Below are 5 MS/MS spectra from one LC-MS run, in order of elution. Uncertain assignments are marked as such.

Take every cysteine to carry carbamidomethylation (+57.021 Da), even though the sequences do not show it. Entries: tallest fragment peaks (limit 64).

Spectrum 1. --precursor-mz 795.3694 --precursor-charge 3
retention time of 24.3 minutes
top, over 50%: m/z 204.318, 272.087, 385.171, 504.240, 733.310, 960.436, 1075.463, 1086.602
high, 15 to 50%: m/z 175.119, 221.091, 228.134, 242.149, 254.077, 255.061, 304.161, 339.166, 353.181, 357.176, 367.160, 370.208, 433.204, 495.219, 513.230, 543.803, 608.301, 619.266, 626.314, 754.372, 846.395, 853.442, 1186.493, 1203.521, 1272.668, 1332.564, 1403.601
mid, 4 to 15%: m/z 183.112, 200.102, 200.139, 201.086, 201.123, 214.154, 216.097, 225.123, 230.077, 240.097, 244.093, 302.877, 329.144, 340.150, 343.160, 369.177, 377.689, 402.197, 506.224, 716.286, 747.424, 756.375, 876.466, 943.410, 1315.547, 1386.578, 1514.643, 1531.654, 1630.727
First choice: [+42.0106]-NDLQLQVQAEQDNLNDAEER
ID confidence: moderate, 80%
Also possible: none
Neutral mass: 2383.086 Da
Peak annotations: 733.310: y6 | 272.087: b2 | 1075.463: y9 | 385.171: b3 | 960.436: y8 | 504.240: y4 | 242.149: int(LQ) | 254.077: b2-H2O | 513.230: b4 | 304.161: y2 | 1203.521: y10 | 357.176: a3 | 1403.601: y12 | 846.395: y7 | 626.314: b5 | 175.119: y1 | 1186.493: y10-NH3 | 228.134: int(QV) | 619.266: y5 | 367.160: y6++ | 1332.564: y11 | 370.208: int(QLQ) | 433.204: y3 | 495.219: b4-H2O | 754.372: b6 | 853.442: b7 | 255.061: b2-NH3 | 608.301: b5-H2O | 244.093: a2 | 1315.547: y11-NH3 | 201.086: int(AE) | 1386.578: y12-NH3 | 200.139: int(QV-CO) | 329.144: int(QAE) | 1514.643: y13-NH3 | 943.410: y8-NH3 | 716.286: y6-NH3 | 1630.727: y14 | 343.160: int(DNL) | 230.077: int(DN) | 1531.654: y13 | 214.154: int(LQ-CO) | 200.102: int(QA)

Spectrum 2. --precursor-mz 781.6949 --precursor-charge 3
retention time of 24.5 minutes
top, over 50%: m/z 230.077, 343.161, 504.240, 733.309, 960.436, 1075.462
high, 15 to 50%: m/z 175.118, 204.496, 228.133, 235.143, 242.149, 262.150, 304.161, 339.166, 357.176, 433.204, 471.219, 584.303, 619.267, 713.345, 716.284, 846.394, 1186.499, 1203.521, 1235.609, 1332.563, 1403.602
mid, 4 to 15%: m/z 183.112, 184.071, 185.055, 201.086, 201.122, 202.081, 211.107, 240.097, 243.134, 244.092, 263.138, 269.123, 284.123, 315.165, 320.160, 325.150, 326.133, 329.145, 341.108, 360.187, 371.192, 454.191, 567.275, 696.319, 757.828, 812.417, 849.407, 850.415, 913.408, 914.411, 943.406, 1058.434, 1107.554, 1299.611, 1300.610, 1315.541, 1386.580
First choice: NDLQLQ[+0.9840]VQAEQDNLNDAEER
ID confidence: very high, 99%
Also possible: none
Modified residues: deamidation on Q6; Molecular formula: C94H151N29O41; Error: +0.3 ppm; Bonds covered: 18 of 19; Source protein: Myosin-6 (Myh6, Q02566); Location: 887-906; Neutral mass: 2342.063 Da
Peak annotations: 733.309: y6 | 504.240: y4 | 343.161: b3 | 230.077: b2 | 1075.462: y9 | 960.436: y8 | 619.267: y5 | 304.161: y2 | 846.394: y7 | 471.219: b4 | 175.118: y1 | 242.149: int(LQ) | 1203.521: y10 | 584.303: b5 | 228.133: int(VQ) | 1403.602: y12 | 1186.499: y10-NH3 | 713.345: b6 | 433.204: y3 | 1332.563: y11 | 716.284: y6-NH3 | 357.176: int(DLQ) | 454.191: b4-NH3 | 812.417: b7 | 329.145: int(QAE) | 243.134: int(LQ[+0.9840]) | 202.081: a2 | 201.086: int(AE) | 1058.434: y9-NH3 | 943.406: y8-NH3 | 1386.580: y12-NH3 | 1315.541: y11-NH3 | 325.150: b3-H2O | 371.192: int(QLQ[+0.9840]) | 244.092: int(QD) | 315.165: a3 | 326.133: b3-NH3 | 696.319: b6-NH3 | 567.275: b5-NH3

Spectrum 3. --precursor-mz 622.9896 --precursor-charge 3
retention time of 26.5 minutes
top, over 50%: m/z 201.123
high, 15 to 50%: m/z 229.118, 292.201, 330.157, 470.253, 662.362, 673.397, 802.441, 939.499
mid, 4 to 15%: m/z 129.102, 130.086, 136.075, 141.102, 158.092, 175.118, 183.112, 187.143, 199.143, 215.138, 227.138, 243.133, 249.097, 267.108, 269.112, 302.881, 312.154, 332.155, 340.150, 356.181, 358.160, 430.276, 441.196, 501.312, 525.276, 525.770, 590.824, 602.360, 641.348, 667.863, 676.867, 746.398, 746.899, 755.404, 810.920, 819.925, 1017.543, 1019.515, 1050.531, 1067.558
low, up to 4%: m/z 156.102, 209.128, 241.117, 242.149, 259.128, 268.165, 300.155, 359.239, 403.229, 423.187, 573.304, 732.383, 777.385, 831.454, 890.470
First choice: LGDLDTALHQAKEDLAR selected as M+1
ID confidence: low, 40%
Also possible: LGDLDTALQHAKEDLAR selected as M+1 (very low, 35%)
These differ by one swap of neighbours.
Neutral mass: 1865.947 Da (M+1 peak)
Peak annotations, taking the likeliest candidate: 802.441: y7 | 1067.558: y9 | 175.118: y1 | 676.867: y12++ | 525.770: y9-NH3++ | 810.920: b15++ | 525.276: y9-H2O++ | 590.824: y10++ | 1050.531: y9-NH3 | 158.092: y1-NH3 | 667.863: y12-H2O++ | 359.239: y3

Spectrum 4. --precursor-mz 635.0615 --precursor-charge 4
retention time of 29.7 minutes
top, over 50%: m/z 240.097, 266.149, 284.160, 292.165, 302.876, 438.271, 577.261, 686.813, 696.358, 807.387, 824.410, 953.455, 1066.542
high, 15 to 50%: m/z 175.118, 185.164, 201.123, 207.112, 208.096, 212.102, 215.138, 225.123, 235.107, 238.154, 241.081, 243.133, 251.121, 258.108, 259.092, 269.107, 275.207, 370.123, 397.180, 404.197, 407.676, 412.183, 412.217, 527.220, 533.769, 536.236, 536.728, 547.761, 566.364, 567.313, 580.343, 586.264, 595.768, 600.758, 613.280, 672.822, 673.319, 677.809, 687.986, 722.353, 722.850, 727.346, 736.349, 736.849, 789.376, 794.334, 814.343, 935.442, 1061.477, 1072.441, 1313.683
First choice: [+42.0106]-LQQFFNHHMFVLEQEEYKK
ID confidence: high, 85%
Also possible: none
Modified residues: acetylation on the N-terminus; Molecular formula: C118H169N29O32S; Error: -1.6 ppm; Bonds covered: 12 of 18; Neutral mass: 2536.217 Da
Peak annotations: 953.455: y7 | 1066.542: y8 | 807.387: y6-NH3 | 696.358: y5 | 284.160: b2 | 266.149: b2-H2O | 438.271: y3 | 686.813: b10++ | 292.165: int(YK) | 240.097: int(EQ-H2O) | 824.410: y6 | 677.809: b10-H2O++ | 613.280: b9++ | 547.761: b8++ | 567.313: y4 | 275.207: y2 | 736.849: b11++ iso1 | 736.349: b11++ | 404.197: y6-NH3++ | 215.138: int(LE-CO) | 533.769: y8++ | 722.850: y11++ iso1 | 225.123: int(LE-H2O) | 243.133: int(LE) | 536.236: int(FNHH) | 722.353: y11++ | 241.081: int(EE-H2O) | 412.217: b3 | 935.442: y7-H2O | 727.346: b11-H2O++ | 269.107: int(HM) | 258.108: int(EQ) | 259.092: int(EE)

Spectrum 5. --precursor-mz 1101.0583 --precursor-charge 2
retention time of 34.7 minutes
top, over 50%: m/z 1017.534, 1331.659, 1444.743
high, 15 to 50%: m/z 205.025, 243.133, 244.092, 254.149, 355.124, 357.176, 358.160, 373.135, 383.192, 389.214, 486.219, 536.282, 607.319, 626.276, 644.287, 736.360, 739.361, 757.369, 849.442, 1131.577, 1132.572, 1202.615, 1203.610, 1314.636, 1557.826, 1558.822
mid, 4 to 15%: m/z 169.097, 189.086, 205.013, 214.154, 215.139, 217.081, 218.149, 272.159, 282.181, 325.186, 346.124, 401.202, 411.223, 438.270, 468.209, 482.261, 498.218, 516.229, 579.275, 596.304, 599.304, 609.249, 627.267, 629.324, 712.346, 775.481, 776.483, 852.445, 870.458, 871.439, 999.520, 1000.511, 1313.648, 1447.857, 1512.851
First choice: GTLEDQIIQAN[+0.9840]PALEAFGNAK
ID confidence: low, 55%
Also possible: GTLEDQIIQ[+0.9840]ANPALEAFGNAK (low, 45%)
Too few site-determining ions to place the modification firmly.
Neutral mass: 2200.102 Da
Peak annotations, taking the likeliest candidate: 1017.534: y10 | 1444.743: y14 | 1331.659: y13 | 607.319: y6 | 536.282: y5 | 1132.572: y11 | 254.149: b3-H2O | 736.360: y7 | 389.214: y4 | 757.369: b7 | 739.361: b7-H2O | 243.133: int(LE) | 626.276: b6-H2O | 244.092: int(DQ) | 486.219: int(LEDQ) | 1558.822: y15 iso1 | 383.192: b4-H2O | 1557.826: y15 | 357.176: int(DQI) | 644.287: b6 | 373.135: int(EDQ) | 358.160: int(LED) | 355.124: int(EDQ-H2O) | 1314.636: y13-NH3 | 849.442: y8 | 401.202: b4 | 516.229: b5 | 218.149: y2 | 482.261: int(PALEA) | 411.223: int(PALE) | 169.097: int(PA) | 498.218: b5-H2O | 1000.511: y10-NH3 | 1313.648: y13-H2O | 627.267: b6-NH3 | 629.324: int(PALEAF) | 272.159: b3 | 852.445: b8-H2O | 870.458: b8 | 282.181: int(PAL) | 215.139: int(TL) | 999.520: y10-H2O

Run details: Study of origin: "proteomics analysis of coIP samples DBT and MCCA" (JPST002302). The material is from Mus musculus. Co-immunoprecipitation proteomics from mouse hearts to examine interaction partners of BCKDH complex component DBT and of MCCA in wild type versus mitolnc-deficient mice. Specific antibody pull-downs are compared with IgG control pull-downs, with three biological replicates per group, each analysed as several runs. Recorded for this sample: treatment: anti-MCCA antibody pull-down. enzyme=trypsin. Instrument used: Q Exactive. Fragmentation used: HCD.